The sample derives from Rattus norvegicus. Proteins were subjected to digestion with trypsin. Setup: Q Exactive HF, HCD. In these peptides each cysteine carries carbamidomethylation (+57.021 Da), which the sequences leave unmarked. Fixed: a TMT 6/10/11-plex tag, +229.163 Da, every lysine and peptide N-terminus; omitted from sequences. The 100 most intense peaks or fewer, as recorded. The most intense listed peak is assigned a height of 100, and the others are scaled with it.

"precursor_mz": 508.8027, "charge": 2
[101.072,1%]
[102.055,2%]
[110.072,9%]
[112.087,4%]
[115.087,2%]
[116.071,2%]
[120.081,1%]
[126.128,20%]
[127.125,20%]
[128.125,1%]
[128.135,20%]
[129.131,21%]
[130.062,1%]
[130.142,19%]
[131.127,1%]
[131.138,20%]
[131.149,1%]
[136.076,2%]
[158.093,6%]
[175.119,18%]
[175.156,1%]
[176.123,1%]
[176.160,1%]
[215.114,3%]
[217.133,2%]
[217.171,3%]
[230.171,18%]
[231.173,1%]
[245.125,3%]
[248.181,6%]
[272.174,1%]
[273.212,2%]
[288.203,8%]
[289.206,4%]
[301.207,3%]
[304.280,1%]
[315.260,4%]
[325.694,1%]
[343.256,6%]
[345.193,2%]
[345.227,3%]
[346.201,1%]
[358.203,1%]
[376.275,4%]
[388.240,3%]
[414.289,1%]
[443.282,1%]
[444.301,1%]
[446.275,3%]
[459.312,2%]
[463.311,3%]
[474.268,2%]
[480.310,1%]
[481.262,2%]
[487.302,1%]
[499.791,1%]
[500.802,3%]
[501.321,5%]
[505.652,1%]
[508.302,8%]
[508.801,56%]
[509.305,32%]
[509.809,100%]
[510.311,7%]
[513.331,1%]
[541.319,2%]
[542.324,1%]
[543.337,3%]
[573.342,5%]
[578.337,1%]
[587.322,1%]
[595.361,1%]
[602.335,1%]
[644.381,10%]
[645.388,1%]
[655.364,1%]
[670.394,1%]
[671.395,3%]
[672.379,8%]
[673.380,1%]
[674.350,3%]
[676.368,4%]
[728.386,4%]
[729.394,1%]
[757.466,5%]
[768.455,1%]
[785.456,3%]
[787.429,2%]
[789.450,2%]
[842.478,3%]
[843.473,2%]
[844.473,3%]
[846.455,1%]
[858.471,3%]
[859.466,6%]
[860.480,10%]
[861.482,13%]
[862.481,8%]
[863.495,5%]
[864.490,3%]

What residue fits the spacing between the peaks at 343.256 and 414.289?
The distance between the peaks is 71.033, which fits the residue mass of alanine (A), 71.037.

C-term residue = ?
Arginine [R].

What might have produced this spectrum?
LAEELGR [90%] / IAEELGR [5%]

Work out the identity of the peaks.
- 102.055: imm. E
- 112.087: imm. R-NH3
- 126.128: reporter
- 127.125: reporter
- 128.125: reporter
- 128.135: reporter
- 129.131: reporter
- 130.142: reporter
- 131.138: reporter
- 131.149: reporter
- 158.093: y1-NH3
- 175.119: y1
- 176.123: y1 13C
- 215.114: y2-NH3
- 230.171: tag ion
- 231.173: tag ion 13C
- 315.260: a1
- 343.256: b1
- 345.227: y3
- 414.289: b2
- 474.268: y4
- 499.791: parent-H2O 2+
- 508.801: parent 2+
- 509.305: parent 2+ 13C
- 543.337: b3
- 644.381: a4
- 645.388: a4 13C
- 672.379: b4
- 673.380: b4 13C
- 674.350: y6
- 757.466: a5
- 785.456: b5
- 842.478: b6